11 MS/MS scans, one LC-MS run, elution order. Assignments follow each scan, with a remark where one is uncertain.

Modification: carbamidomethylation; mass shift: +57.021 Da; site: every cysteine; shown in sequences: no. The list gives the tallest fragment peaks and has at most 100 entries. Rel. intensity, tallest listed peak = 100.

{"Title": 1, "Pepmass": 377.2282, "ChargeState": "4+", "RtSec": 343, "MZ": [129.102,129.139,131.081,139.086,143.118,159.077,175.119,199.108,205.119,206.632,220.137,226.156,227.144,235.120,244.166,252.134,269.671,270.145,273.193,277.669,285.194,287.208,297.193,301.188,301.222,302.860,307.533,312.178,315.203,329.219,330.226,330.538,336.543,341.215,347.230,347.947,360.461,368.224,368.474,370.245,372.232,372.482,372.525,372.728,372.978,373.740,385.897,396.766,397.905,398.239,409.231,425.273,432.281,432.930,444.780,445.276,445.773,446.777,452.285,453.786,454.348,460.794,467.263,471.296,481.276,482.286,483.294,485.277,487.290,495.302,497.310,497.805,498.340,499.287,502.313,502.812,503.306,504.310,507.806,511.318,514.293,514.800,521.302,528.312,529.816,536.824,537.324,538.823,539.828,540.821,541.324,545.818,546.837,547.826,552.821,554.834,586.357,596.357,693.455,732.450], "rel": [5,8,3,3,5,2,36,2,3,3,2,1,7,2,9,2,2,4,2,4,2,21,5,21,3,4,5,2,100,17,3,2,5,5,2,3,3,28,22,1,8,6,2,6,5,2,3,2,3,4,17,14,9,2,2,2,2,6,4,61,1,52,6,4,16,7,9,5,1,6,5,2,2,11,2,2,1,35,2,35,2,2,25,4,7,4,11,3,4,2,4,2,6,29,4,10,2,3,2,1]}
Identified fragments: none made
ID: none found

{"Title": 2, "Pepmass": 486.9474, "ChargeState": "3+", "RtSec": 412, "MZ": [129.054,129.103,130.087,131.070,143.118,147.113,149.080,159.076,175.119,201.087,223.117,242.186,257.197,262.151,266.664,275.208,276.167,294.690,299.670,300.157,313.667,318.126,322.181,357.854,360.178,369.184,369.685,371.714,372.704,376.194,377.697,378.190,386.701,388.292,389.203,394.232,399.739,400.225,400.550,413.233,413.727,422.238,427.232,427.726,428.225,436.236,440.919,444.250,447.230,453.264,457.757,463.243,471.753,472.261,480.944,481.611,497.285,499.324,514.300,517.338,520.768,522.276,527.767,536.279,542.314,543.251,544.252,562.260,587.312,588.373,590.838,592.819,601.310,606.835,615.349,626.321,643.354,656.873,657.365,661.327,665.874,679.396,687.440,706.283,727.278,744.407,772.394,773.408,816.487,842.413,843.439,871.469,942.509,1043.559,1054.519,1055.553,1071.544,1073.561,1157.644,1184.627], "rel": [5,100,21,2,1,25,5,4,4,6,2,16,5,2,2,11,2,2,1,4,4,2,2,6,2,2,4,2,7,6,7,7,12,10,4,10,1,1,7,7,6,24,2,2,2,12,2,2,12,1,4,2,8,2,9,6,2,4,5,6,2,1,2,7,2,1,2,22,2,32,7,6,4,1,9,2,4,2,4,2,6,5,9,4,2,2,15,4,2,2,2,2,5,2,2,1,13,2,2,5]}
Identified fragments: none made
ID: not identified

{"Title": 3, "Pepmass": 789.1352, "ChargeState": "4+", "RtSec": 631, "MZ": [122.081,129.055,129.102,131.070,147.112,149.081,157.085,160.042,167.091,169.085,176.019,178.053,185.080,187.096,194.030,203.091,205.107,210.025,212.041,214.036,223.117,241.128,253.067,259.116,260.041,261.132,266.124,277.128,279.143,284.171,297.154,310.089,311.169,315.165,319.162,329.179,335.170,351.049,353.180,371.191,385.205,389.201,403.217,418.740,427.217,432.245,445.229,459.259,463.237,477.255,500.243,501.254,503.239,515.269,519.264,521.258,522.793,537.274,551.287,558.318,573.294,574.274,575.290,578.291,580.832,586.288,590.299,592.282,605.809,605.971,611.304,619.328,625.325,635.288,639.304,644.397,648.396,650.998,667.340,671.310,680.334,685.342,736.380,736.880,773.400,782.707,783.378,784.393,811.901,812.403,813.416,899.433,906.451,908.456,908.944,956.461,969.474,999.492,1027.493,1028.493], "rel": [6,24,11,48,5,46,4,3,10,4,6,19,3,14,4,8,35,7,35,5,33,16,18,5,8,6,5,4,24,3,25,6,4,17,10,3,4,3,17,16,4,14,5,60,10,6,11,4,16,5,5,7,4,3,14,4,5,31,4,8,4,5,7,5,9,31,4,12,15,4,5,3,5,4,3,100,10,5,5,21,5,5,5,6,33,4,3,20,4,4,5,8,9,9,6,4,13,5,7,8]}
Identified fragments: y1 at 147.112; y2 at 284.171; y4 at 500.243; y6 at 671.310; y9 at 969.474; y18²⁺ at 999.492; b8 at 784.393; b9 at 899.433; b10 at 956.461; b11 at 1027.493; b16²⁺ at 813.416; b18²⁺ at 906.451; b20²⁺ at 1028.493; y1-H2O at 129.102
ID: NLRGANGTDGAQTQKLGEEN[Deamidated]QGQLGNESHK as its M+1 isotope 45%; else NLRGANGTDGAQTQKLGEENQGQLGNESHK as its M+2 isotope 40%

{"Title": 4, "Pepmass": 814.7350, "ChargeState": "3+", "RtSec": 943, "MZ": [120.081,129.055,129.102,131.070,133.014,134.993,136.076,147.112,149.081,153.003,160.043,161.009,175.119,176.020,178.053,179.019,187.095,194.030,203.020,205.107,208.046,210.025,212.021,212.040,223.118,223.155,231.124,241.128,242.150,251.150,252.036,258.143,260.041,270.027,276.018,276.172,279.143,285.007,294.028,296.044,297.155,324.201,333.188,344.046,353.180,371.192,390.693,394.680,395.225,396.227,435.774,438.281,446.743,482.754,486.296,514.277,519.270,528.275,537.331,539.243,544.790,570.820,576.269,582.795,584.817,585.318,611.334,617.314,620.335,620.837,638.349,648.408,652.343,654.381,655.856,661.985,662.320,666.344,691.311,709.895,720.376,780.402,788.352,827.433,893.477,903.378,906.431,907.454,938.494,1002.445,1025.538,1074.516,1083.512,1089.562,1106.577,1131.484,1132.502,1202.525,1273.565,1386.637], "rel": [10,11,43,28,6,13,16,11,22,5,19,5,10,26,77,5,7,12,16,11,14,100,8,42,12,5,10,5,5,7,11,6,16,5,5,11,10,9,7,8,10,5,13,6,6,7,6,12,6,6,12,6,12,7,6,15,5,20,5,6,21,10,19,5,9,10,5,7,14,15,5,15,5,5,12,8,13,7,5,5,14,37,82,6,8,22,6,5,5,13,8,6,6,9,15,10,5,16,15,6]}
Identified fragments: y1 at 175.119; y3 at 333.188; y5 at 576.269; y7 at 788.352; y7²⁺ at 394.680; y8 at 903.378; y9 at 1002.445; y10 at 1131.484; y11 at 1202.525; y12 at 1273.565; y13 at 1386.637; y20²⁺ at 1083.512; b2 at 276.172; b8²⁺ at 446.743; b9²⁺ at 528.275; b10²⁺ at 584.817; b11²⁺ at 620.335; b12²⁺ at 655.856; b13²⁺ at 720.376; b15²⁺ at 827.433; y20-H2O²⁺ at 1074.516; b3-H2O at 395.225; b9-H2O²⁺ at 519.270; b11-H2O²⁺ at 611.334; int. AAEV at 371.192; Imm-F at 120.081; Imm-Y at 136.076; b10²⁺+i at 585.318; b11²⁺+i at 620.837
ID: FKHLATGHYLAAEVDPDQDASR as its M+1 isotope 99%
Mods: none
Formula: C107H161N31O35
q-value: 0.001

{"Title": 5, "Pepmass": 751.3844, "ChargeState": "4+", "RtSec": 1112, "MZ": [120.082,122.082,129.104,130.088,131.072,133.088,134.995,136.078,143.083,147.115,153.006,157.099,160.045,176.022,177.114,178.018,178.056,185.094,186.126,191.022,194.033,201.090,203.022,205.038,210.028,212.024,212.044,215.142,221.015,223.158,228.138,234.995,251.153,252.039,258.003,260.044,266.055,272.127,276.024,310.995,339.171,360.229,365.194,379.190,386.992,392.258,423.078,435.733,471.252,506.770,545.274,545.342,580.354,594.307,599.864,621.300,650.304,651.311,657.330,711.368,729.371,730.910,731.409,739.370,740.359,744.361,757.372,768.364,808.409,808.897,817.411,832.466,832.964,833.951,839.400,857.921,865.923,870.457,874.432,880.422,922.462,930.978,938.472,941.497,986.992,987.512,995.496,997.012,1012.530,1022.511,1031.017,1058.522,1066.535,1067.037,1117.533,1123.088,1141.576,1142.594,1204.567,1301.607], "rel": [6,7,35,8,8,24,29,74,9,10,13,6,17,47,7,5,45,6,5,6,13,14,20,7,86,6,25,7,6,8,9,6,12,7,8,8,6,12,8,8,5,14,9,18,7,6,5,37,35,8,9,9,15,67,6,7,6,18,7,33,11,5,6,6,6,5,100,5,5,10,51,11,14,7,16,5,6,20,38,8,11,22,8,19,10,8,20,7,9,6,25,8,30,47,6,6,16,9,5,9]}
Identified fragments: y1 at 147.115; y3 at 360.229; y5 at 545.342; y12²⁺ at 711.368; y14²⁺ at 817.411; y14³⁺ at 545.274; y15²⁺ at 874.432; y16²⁺ at 930.978; y17²⁺ at 995.496; y18²⁺ at 1031.017; y19²⁺ at 1066.535; y20²⁺ at 1123.088; b2 at 251.153; b6 at 594.307; b7 at 757.372; b7²⁺ at 379.190; b8 at 870.457; b8²⁺ at 435.733; b9 at 941.497; b9²⁺ at 471.252; b10 at 1012.530; b10²⁺ at 506.770; b11 at 1141.576; y1-H2O at 129.104; y1-NH3 at 130.088; y14-H2O²⁺ at 808.409; y14-NH3²⁺ at 808.897; y15-NH3²⁺ at 865.923; y16-NH3²⁺ at 922.462; y17-NH3²⁺ at 986.992; y18-NH3²⁺ at 1022.511; a2 at 223.158; int. AA at 143.083; int. GK at 186.126; int. AE at 201.090; int. LN at 228.138; int. AAE at 272.127; Imm-Y at 136.078; y19²⁺+i at 1067.037
ID: HLATGNYLAAELNPDYRDAQNEGKNVK as its M+1 isotope 99%
Mods: none
Formula: C129H201N39O44
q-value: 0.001

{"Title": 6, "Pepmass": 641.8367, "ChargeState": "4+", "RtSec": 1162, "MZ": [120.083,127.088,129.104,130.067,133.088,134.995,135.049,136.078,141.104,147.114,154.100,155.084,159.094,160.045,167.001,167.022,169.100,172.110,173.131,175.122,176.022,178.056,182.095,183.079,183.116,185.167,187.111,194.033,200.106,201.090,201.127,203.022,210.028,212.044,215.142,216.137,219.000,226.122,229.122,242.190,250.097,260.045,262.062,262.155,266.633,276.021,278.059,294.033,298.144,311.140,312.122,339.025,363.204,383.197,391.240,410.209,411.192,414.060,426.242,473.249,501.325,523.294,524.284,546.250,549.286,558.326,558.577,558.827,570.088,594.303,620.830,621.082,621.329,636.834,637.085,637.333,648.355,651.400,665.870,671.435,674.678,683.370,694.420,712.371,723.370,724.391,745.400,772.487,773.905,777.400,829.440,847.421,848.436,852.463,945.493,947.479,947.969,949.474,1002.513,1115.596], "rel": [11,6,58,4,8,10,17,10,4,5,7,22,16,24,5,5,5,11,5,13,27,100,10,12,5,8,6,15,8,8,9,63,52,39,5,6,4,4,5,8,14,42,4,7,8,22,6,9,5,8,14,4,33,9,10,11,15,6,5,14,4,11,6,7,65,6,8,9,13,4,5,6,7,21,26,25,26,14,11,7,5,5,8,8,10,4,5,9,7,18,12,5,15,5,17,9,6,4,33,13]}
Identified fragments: y1 at 175.122; y2 at 262.155; y3 at 363.204; y4 at 549.286; y5 at 648.355; y6 at 777.400; y7 at 848.436; y8 at 945.493; y8²⁺ at 473.249; y9 at 1002.513; y10 at 1115.596; y12²⁺ at 665.870; y14²⁺ at 773.905; y15²⁺ at 847.421; y17²⁺ at 947.479; y18³⁺ at 674.678; y19³⁺ at 712.371; y20³⁺ at 745.400; b2 at 200.106; y4-NH3²⁺ at 266.633; b2-H2O at 182.095; b2-NH3 at 183.079; b3-H2O at 311.140; b3-NH3 at 312.122; b4-H2O at 410.209; b4-NH3 at 411.192; b5-H2O at 523.294; b5-NH3 at 524.284; b6-H2O at 651.400; b8-NH3 at 852.463; b8-H2O²⁺ at 426.242; b18-NH3²⁺ at 949.474; a2 at 172.110; precursor-H2O⁴⁺ at 636.834; precursor-NH3⁴⁺ at 637.085; int. GPA at 226.122; int. PAE at 298.144; Imm-W at 159.094; precursor-NH3⁴⁺+i at 637.333
ID: QAEVLKAEM[Oxidation]TDSKLGPAEVWTSR as its M+2 isotope 99%
Mods: oxidation on M9
Formula: C110H180N30O38S
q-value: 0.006

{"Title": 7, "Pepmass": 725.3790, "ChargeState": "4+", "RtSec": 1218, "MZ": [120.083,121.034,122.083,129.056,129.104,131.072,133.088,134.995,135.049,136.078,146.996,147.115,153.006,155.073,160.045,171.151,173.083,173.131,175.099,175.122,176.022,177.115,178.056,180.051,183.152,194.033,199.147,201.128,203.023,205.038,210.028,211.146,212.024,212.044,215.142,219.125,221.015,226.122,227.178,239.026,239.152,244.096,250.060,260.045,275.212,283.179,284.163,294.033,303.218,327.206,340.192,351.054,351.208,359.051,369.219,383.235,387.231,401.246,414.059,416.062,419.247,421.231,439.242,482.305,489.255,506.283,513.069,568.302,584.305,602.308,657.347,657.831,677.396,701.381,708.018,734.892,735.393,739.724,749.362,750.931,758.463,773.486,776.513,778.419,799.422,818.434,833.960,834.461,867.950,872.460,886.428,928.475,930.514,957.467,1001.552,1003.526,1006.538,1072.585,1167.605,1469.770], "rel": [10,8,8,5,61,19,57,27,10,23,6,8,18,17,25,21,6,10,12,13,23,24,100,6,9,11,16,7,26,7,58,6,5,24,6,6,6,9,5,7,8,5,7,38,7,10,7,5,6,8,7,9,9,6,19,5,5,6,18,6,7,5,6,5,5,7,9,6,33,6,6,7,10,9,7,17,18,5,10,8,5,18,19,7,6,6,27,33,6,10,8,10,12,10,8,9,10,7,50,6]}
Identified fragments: y1 at 175.122; y2 at 303.218; y6 at 758.463; y8 at 930.514; y9 at 1001.552; y10 at 1072.585; y13²⁺ at 701.381; y17²⁺ at 872.460; b8 at 928.475
ID: IKALEEDEPQGGEVSLEAAGDNLVEKR as its M+2 isotope 85%
Mods: none
Formula: C122H202N34O47
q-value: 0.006

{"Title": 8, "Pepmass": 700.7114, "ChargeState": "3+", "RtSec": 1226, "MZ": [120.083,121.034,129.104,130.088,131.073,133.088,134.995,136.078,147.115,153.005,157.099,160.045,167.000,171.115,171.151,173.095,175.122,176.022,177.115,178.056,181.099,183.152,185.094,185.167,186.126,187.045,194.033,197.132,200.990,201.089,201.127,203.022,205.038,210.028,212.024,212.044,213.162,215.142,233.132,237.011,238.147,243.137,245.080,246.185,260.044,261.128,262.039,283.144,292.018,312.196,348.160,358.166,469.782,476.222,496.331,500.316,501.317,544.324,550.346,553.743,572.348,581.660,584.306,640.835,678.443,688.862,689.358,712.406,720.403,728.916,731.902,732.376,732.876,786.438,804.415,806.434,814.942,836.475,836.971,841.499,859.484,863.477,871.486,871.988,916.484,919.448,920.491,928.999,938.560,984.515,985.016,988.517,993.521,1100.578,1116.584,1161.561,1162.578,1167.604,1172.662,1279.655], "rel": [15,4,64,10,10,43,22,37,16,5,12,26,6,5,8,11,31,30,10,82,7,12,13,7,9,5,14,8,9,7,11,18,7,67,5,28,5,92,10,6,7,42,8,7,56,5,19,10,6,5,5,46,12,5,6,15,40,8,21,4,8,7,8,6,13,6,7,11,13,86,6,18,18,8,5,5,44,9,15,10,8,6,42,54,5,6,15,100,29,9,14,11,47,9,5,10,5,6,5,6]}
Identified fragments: y1 at 175.122; y4 at 550.346; y5 at 678.443; y6 at 841.499; y7 at 938.560; y7²⁺ at 469.782; y9 at 1172.662; y11²⁺ at 728.916; y12²⁺ at 786.438; y13²⁺ at 814.942; y14²⁺ at 871.486; y15²⁺ at 928.999; y16²⁺ at 993.521; b2 at 243.137; b3 at 358.166; b10 at 1161.561; y11-NH3²⁺ at 720.403; y13-NH3²⁺ at 806.434; y15-NH3²⁺ at 920.491; y16-H2O²⁺ at 984.515; y16-NH3²⁺ at 985.016; a2 at 215.142; Imm-Y at 136.078; y14²⁺+i at 871.988
ID: LEDLGDQRYAPYKYVLR as its M+1 isotope 99%
Mods: none
Formula: C96H147N25O28
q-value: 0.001

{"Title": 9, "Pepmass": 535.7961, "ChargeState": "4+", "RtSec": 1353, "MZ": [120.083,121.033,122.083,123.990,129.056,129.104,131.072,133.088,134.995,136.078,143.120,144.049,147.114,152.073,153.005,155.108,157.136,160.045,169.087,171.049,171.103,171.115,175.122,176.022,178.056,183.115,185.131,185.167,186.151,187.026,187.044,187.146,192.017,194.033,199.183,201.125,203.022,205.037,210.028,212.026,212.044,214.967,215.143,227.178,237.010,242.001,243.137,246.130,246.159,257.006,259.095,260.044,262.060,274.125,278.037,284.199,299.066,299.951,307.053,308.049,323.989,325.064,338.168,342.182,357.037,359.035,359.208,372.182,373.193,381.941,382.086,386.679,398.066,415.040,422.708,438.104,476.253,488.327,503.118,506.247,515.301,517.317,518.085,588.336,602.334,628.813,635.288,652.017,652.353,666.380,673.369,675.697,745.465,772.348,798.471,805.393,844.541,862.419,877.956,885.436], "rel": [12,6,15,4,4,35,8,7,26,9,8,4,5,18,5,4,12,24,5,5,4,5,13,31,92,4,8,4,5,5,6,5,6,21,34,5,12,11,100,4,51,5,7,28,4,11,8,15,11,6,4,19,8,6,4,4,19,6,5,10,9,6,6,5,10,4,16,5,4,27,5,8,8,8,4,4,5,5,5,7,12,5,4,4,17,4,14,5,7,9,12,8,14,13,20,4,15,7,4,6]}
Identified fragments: y1 at 175.122; y2 at 246.159; y4 at 506.247; y5 at 635.288; y6 at 772.348; y6²⁺ at 386.679; y7 at 885.436; y10²⁺ at 628.813; y14²⁺ at 877.956; y16³⁺ at 652.017; y17³⁺ at 675.697; b2 at 185.131; y13-NH3²⁺ at 805.393; a2 at 157.136; y16³⁺+i at 652.353
ID: LAAKKQELEEILHEMEAR as its M+2 isotope 90%
Mods: none
Formula: C92H156N26O30S
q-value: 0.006

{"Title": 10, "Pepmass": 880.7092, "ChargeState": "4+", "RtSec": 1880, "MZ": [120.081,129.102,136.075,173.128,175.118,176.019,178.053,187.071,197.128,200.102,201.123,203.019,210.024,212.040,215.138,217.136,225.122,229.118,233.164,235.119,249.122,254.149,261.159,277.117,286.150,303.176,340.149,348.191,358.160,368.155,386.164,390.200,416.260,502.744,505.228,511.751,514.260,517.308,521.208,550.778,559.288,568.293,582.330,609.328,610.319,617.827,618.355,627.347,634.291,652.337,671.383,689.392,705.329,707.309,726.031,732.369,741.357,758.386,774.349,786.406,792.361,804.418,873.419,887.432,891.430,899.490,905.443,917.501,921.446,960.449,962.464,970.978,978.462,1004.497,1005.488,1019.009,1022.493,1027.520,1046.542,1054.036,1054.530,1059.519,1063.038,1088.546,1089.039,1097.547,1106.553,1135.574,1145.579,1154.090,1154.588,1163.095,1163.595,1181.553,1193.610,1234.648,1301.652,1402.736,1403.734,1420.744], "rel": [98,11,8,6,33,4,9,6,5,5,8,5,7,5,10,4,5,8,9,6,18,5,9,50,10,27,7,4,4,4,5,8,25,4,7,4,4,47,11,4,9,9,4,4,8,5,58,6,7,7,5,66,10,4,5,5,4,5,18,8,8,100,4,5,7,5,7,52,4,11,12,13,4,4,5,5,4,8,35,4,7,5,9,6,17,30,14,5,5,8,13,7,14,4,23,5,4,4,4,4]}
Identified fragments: y1 at 175.118; y2 at 303.176; y3 at 416.260; y4 at 517.308; y5 at 618.355; y6 at 689.392; y7 at 804.418; y8 at 917.501; y9 at 1046.542; y10 at 1193.610; b2 at 200.102; b4 at 386.164; b5 at 514.260; b6 at 627.347; b7 at 758.386; b8 at 921.446; b9 at 1022.493; b9²⁺ at 511.751; b10 at 1135.574; b10²⁺ at 568.293; b11 at 1234.648; b11²⁺ at 617.827; b13 at 1420.744; b18²⁺ at 970.978; b19²⁺ at 1027.520; b20²⁺ at 1063.038; b21²⁺ at 1106.553; b22²⁺ at 1163.095; y2-NH3 at 286.150; y6-H2O at 671.383; y7-H2O at 786.406; y8-H2O at 899.490; b4-H2O at 368.155; b5-NH3²⁺ at 249.122; b6-H2O at 609.328; b6-NH3 at 610.319; b7-NH3 at 741.357; b9-H2O²⁺ at 502.744; b10-H2O²⁺ at 559.288; b12-H2O²⁺ at 652.337; b13-H2O at 1402.736; b18-NH3²⁺ at 962.464; b19-NH3²⁺ at 1019.009; b20-H2O²⁺ at 1054.036; b20-NH3²⁺ at 1054.530; b21-H2O²⁺ at 1097.547; b22-H2O²⁺ at 1154.090; b22-NH3²⁺ at 1154.588; int. SL-CO at 173.128; int. GE at 187.071; int. VP at 197.128; int. SL at 201.123; int. TL at 215.138; int. DI at 229.118; int. LF-CO at 233.164; int. PH at 235.119; int. LF at 261.159; int. FE at 277.117; int. ELD-H2O at 340.149; int. SLF at 348.191; int. ELD at 358.160; int. LFE at 390.200; int. FELD at 505.228; int. PHGND at 521.208; int. PHGNDI at 634.291; Imm-F at 120.081; Imm-Y at 136.075; b22²⁺+i at 1163.595; b13-H2O+i at 1403.734
ID: QAGEKIMYTLVSVPHGNDIASLFELDATTLQR as its M+2 isotope 99%
Mods: none
Formula: C155H249N41O50S
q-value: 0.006

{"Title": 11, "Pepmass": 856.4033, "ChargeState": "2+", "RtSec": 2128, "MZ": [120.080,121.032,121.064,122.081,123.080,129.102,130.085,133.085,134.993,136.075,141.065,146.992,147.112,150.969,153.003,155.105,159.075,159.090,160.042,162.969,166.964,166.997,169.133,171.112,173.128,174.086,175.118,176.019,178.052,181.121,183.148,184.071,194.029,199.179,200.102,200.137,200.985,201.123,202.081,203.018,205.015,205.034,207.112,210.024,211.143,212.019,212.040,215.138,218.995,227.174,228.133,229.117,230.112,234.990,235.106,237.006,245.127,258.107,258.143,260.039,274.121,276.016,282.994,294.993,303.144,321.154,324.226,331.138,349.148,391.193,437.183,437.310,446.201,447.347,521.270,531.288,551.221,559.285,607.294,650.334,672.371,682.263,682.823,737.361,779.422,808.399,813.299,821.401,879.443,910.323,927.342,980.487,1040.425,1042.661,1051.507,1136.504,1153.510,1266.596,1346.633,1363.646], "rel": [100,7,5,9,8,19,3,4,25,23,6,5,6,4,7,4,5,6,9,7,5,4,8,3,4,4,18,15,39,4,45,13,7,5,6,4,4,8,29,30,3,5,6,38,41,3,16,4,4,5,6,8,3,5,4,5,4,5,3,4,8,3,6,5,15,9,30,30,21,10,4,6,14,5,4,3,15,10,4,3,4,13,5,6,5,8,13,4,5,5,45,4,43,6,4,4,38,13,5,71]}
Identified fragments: y1 at 175.118; y3 at 391.193; y4 at 551.221; y5 at 682.263; y6 at 813.299; y7 at 927.342; y8 at 1040.425; y9 at 1153.510; y10 at 1266.596; y11 at 1363.646; b2 at 202.081; b3 at 349.148; b4 at 446.201; b5 at 559.285; b6 at 672.371; y7-NH3 at 910.323; b2-H2O at 184.071; b3-H2O at 331.138; a2 at 174.086; a3 at 321.154; a5 at 531.288; int. PI-CO at 183.148; int. IL-CO at 199.179; int. LN-CO at 200.137; int. SF-CO at 207.112; int. PI at 211.143; int. IL at 227.174; int. LN at 228.133; int. SF at 235.106; int. FP at 245.127; int. PIL at 324.226; int. PILL at 437.310; Imm-F at 120.080
ID: [Carbamyl]-ASFPILLNMMCSER 90%
Mods: carbamylation on the N-terminus
Formula: C72H118N20O22S3
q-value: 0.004

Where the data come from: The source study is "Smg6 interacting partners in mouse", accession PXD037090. The sample originates from Mus musculus. Sample details: material: testis lysate; treatment: immunoprecipitation with anti-SMG7. Proteolysis: trypsin. Spectra were recorded on LTQ Orbitrap Elite using HCD fragmentation.